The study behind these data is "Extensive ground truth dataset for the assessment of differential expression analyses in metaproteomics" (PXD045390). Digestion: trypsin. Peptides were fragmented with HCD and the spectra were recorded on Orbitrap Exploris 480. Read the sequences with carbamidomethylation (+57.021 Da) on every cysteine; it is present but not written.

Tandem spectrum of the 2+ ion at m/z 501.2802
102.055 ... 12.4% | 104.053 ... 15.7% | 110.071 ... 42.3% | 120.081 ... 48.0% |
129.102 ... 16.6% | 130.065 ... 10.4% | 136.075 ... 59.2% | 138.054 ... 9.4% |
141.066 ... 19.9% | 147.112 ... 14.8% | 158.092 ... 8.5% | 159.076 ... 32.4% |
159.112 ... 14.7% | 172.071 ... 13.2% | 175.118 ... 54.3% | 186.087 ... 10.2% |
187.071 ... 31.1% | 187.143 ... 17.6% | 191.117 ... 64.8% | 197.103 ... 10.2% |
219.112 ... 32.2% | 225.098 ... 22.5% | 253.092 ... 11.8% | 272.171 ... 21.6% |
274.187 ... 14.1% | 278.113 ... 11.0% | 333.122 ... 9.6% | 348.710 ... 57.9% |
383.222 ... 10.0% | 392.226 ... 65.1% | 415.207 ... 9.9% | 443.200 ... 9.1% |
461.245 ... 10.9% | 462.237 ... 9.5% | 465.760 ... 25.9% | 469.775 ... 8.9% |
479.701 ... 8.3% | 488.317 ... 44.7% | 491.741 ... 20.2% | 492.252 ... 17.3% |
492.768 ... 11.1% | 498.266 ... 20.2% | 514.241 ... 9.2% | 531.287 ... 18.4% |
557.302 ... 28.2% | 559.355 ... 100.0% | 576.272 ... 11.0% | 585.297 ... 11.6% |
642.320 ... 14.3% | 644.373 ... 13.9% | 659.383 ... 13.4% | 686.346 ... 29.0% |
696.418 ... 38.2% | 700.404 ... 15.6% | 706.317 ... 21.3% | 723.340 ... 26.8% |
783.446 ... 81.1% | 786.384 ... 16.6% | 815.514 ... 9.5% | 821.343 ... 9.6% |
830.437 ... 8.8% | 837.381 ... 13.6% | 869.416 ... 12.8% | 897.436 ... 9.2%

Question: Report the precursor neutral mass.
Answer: With 1.00728 as the proton mass, (m/z − 1.00728) × 2 = 1000.546 Da.

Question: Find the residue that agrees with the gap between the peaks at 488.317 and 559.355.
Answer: Difference 71.038, in line with alanine (A) (residue mass 71.037).

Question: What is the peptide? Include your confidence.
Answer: AFSHASLLR
Confidence in the match: confident, 99%
Other contenders: -

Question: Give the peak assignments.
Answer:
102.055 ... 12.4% ? | 104.053 ... 15.7% ? | 110.071 ... 42.3% immonium H | 120.081 ... 48.0% immonium F |
129.102 ... 16.6% ? | 130.065 ... 10.4% ? | 136.075 ... 59.2% ? | 138.054 ... 9.4% ? |
141.066 ... 19.9% internal-AS-H2O | 147.112 ... 14.8% ? | 158.092 ... 8.5% y1-NH3+ | 159.076 ... 32.4% internal-AS |
159.112 ... 14.7% ? | 172.071 ... 13.2% ? | 175.118 ... 54.3% y1+ | 186.087 ... 10.2% ? |
187.071 ... 31.1% ? | 187.143 ... 17.6% ? | 191.117 ... 64.8% a2+ | 197.103 ... 10.2% internal-SH-CO |
219.112 ... 32.2% b2+ | 225.098 ... 22.5% internal-SH | 253.092 ... 11.8% ? | 272.171 ... 21.6% ? |
274.187 ... 14.1% ? | 278.113 ... 11.0% ? | 333.122 ... 9.6% ? | 348.710 ... 57.9% y6++ |
383.222 ... 10.0% y7-H2O++ | 392.226 ... 65.1% y7++ | 415.207 ... 9.9% a4+ | 443.200 ... 9.1% b4+ |
461.245 ... 10.9% ? | 462.237 ... 9.5% ? | 465.760 ... 25.9% y8++ | 469.775 ... 8.9% ? |
479.701 ... 8.3% ? | 488.317 ... 44.7% y4+ | 491.741 ... 20.2% ? | 492.252 ... 17.3% ? |
492.768 ... 11.1% precursor-NH3++ | 498.266 ... 20.2% ? | 514.241 ... 9.2% b5+ | 531.287 ... 18.4% ? |
557.302 ... 28.2% ? | 559.355 ... 100.0% y5+ | 576.272 ... 11.0% ? | 585.297 ... 11.6% ? |
642.320 ... 14.3% ? | 644.373 ... 13.9% ? | 659.383 ... 13.4% ? | 686.346 ... 29.0% ? |
696.418 ... 38.2% y6+ | 700.404 ... 15.6% ? | 706.317 ... 21.3% ? | 723.340 ... 26.8% ? |
783.446 ... 81.1% y7+ | 786.384 ... 16.6% ? | 815.514 ... 9.5% ? | 821.343 ... 9.6% ? |
830.437 ... 8.8% ? | 837.381 ... 13.6% ? | 869.416 ... 12.8% ? | 897.436 ... 9.2% ?

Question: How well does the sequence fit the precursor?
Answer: Computed m/z 501.2800, giving +0.4 ppm error.

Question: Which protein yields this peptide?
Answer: DUF934 domain-containing protein (RL2291, Q1MGY4, Rhizobium johnstonii), residues 85 to 93; it is shared, with other genes numbering 15.

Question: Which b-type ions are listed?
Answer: b2, b4 and b5.

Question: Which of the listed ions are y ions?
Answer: y1, y4, y5, y6, y7 and y8.